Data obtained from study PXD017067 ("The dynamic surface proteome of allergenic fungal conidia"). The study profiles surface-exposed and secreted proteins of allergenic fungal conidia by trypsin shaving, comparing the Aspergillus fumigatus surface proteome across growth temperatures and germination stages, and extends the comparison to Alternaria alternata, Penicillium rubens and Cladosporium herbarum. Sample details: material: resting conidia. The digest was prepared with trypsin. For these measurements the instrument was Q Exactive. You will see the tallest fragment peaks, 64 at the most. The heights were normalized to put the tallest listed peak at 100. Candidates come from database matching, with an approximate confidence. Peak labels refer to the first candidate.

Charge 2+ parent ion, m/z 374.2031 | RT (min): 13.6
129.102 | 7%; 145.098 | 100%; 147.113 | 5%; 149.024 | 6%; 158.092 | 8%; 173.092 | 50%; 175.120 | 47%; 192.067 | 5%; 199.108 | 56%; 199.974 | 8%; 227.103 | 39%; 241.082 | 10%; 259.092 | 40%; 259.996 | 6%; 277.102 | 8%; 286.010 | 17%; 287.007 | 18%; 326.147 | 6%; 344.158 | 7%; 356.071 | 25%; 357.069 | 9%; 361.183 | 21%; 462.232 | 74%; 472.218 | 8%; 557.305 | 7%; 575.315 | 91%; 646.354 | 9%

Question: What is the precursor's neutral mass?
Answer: First m/z − 1.00728, then × 2: 746.392 Da.

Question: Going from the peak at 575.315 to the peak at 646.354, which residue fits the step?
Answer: The difference is 71.039, which corresponds to alanine (A), residue mass 71.037.

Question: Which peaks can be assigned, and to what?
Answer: 175.120 y1+ +R | 361.183 y3+ +GE | 462.232 y4+ +T | 575.315 y5+ +L | 646.354 y6+ +A | 173.092 b2+ +TA | 158.092 y1-NH3+ | 344.158 y3-NH3+ | 557.305 y5-H2O+ | 145.098 a2+

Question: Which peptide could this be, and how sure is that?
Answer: TALTGER 99%

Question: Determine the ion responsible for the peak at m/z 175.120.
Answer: The ion y1+ accounts for m/z 175.120: the last residue (R), charge 1+.

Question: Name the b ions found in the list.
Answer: b2.